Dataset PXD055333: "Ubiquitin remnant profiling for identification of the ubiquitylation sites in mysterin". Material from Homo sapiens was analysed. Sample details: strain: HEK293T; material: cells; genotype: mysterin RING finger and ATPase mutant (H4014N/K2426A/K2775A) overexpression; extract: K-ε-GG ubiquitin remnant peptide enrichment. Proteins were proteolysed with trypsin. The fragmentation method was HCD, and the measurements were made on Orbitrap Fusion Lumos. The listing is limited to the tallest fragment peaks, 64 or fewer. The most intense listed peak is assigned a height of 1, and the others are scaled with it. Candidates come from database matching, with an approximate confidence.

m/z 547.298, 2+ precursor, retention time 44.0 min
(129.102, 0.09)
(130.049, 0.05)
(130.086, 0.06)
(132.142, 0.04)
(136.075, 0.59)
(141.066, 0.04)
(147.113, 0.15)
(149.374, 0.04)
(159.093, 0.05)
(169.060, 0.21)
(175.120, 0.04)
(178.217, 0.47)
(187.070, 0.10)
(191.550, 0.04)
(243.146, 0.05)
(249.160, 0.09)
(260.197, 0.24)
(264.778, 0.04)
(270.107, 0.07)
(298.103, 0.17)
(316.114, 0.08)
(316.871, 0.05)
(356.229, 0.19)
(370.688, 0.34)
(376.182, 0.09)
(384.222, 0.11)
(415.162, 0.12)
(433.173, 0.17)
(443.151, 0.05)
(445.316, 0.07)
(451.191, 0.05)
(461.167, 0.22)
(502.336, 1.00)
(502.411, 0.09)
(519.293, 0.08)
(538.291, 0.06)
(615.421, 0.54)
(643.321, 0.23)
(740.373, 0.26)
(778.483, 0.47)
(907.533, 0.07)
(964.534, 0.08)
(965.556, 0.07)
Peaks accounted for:
* 147.113 = y1 +K
* 260.197 = y2 +L
* 502.336 = y3 +K[GG]
* 615.421 = y4 +I
* 778.483 = y5 +Y
* 907.533 = y6 +E
* 964.534 = y7 +G
* 187.070 = b2 +EG
* 316.114 = b3 +E
* 129.102 = y1-H2O
* 130.086 = y1-NH3
* 169.060 = b2-H2O
* 298.103 = b3-H2O
* 461.167 = b4-H2O
* 538.291 = parent-H2O(2+)
* 356.229 = int(IK[GG])
* 519.293 = int(YIK[GG])
* 136.075 = imm. Y
First choice: EGEYIK[GG]LK - 0.99
PTMs: a diglycine remnant of ubiquitin on K6 | Formula: C49H80N12O16 | Monoisotopic mass: 1092.5815 Da | Cleavages seen: 7 of 7 | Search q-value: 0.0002 | From protein: Small ubiquitin-related modifier 1 (SUMO1, P63165) | Protein's organism: Homo sapiens | Observed mass: 1092.581 Da | Order not shown by the fragments: none